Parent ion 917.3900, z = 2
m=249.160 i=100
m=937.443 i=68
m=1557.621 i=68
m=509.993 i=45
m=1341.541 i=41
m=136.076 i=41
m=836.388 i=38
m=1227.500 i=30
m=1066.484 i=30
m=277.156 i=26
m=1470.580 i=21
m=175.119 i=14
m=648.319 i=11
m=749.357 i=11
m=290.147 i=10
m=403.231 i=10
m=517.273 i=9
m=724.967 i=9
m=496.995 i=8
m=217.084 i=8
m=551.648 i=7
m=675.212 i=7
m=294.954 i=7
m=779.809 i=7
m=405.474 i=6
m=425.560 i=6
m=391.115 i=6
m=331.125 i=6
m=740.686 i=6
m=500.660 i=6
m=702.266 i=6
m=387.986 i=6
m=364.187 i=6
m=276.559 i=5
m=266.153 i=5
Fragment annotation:
136.076 Imm-Y
175.119 y1+
217.084 internal-SE
249.160 a2+
277.156 b2+
290.147 y2+
364.187 b3+
403.231 y3+
517.273 y4+
648.319 y5+
749.357 y6+
836.388 y7+
937.443 y8+
1066.484 y9+
1341.541 y11+
1470.580 y12+
1557.621 y13+
Sequence: YISEN[+0.9840]C[+57.0215]ETSTMNIDR (very high)
PTMs: deamidation on N5 and carbamidomethylation on C6
Chemical formula: C73H116N20O31S2
Monoisotopic mass: 1832.7557 Da
Mass error: +5.3 ppm
Intensity explained: 74%
Bond coverage: 12 of 14
Protein match: Histone-lysine N-methyltransferase EHMT2 (EHMT2, Q96KQ7)
Protein positions: 952-966
Observed mass: 1832.765 Da
Residues the ladder does not order: Y1-I2, N5-C6

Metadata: Sampled organism(s): Homo sapiens. Peptides were produced with trypsin as the protease. Tandem mass spectra were obtained by HCD.